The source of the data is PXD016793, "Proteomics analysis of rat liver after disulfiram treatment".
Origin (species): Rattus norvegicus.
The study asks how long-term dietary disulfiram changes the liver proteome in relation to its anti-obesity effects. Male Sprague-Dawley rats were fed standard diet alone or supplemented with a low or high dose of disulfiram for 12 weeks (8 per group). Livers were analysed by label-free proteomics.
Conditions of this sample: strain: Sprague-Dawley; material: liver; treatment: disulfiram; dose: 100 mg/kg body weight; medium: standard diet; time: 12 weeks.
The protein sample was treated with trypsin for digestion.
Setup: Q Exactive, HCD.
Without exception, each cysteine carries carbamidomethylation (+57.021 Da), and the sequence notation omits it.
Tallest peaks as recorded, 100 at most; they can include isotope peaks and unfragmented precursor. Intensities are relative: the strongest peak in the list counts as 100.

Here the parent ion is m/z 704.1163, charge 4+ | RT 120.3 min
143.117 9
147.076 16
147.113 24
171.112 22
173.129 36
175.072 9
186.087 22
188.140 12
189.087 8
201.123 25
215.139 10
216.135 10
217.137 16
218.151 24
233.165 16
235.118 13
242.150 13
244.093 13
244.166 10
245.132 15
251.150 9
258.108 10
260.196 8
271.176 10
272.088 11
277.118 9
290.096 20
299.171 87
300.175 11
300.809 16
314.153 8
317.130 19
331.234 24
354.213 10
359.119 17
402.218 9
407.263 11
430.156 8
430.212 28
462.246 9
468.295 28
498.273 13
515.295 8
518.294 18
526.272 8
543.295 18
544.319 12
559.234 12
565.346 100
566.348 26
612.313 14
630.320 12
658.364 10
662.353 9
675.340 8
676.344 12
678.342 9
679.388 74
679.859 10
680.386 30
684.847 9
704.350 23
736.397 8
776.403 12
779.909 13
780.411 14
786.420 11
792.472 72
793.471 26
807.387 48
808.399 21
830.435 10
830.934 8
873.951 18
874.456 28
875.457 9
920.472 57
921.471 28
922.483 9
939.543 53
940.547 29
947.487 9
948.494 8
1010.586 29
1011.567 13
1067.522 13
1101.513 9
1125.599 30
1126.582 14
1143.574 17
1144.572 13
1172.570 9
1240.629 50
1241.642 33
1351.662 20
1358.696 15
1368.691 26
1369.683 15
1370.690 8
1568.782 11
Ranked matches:
- SSDLKFEIFSTSISKDELQNHFIK (near certain, 99%)
Molecular formula: C127H197N31O41
Bonds covered: 17 of 23
Precursor neutral mass: 2812.436 Da
Residues whose order the peaks leave open: L4-F6, S14-K15, D16-L18
Explained peaks: b8 (920.472), b7 (807.387), b8 M+1 (921.471), y15 2+ M+1 (874.456), y1 (147.113), b3 (290.096), internal LKFE (518.294), y15 2+ (873.951), y9 (1143.574), a2 (147.076), y11 (1358.696), y13 2+ M+1 (780.411), y13 2+ (779.909), y9 M+1 (1144.572), b9 (1067.522), y4 (544.319), y6 (786.420), b3-H2O (272.088), y3 (407.263), y11 2+ (679.859), y5 (658.364), y14 2+ (830.435), b6 (678.342), y16 2+ (947.487), b2 (175.072), y12 2+ (736.397), y2 (260.196), y14 2+ M+1 (830.934)